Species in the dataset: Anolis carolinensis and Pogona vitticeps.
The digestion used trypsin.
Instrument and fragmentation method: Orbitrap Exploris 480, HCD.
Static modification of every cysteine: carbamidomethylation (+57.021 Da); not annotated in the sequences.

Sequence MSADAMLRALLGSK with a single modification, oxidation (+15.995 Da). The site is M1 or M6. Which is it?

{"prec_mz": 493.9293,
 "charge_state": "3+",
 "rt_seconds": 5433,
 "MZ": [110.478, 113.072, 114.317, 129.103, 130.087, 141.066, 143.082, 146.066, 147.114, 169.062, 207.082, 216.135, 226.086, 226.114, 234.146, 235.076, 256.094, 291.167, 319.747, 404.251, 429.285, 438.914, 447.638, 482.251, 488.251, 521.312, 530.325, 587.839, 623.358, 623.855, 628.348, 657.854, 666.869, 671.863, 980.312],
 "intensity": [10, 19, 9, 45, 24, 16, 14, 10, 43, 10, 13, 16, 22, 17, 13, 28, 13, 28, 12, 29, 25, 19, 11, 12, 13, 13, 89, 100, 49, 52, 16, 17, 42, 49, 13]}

ion(s): y10++ at 530.325, y11++ at 587.839 and y12++ at 623.358 | fits: M1 | does not fit: M6. site: M1 | peptide: M[+15.9949]SADAMLRALLGSK.

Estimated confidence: 99%
Peak assignments: y1 = 147.114 | y2 = 234.146 | y3 = 291.167 | y4 = 404.251 | y8++ = 429.285 | y10++ = 530.325 | y11++ = 587.839 | y12++ = 623.358 | y13++ = 666.869 | b2 = 235.076 | y1-H2O = 129.103 | y1-NH3 = 130.087 | y2-H2O = 216.135 | y10-H2O++ = 521.312 | a2 = 207.082 | parent-NH3+++ = 488.251 | y12++ 13C = 623.855